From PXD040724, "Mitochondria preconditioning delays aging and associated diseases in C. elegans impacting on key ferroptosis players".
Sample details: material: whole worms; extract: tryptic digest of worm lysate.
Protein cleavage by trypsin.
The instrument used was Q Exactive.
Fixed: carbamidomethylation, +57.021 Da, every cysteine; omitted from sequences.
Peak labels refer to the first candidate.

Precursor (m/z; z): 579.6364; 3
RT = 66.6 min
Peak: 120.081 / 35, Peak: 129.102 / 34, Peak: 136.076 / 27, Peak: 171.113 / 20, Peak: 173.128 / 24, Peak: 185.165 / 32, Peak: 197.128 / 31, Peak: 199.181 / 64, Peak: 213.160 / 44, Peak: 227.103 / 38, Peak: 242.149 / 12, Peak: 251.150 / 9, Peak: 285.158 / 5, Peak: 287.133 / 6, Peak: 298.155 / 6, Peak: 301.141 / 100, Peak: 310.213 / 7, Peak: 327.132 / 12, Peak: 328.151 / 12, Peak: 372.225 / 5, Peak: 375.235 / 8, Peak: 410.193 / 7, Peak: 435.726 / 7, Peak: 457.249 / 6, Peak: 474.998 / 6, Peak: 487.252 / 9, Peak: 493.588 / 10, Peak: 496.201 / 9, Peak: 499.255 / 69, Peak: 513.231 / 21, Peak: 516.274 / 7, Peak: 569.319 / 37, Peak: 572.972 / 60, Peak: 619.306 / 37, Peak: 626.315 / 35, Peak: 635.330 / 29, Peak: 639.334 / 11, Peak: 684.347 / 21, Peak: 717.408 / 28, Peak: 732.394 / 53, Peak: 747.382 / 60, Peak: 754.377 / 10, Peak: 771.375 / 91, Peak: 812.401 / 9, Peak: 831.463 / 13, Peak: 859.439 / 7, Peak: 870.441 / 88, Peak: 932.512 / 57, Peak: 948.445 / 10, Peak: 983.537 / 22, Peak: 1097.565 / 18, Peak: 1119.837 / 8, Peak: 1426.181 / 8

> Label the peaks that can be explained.
y3 +TVR = 375.235; y5 +GH = 569.319; y5++ = 285.158; y6 +D = 684.347; y7 +S = 771.375; y8 +V = 870.441; y8++ = 435.726; y9 +I = 983.537; y10 +N = 1097.565; y12++ +TA = 635.330; y14+++ +PE = 499.255; b3 +GAL = 242.149; b8 = 754.377; y12-H2O++ = 626.315; int(TAN) = 287.133; int(PET) = 328.151; int(PETAN) = 513.231

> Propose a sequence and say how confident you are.
GALPETANIVSDGHTVR
Posterior probability: 0.98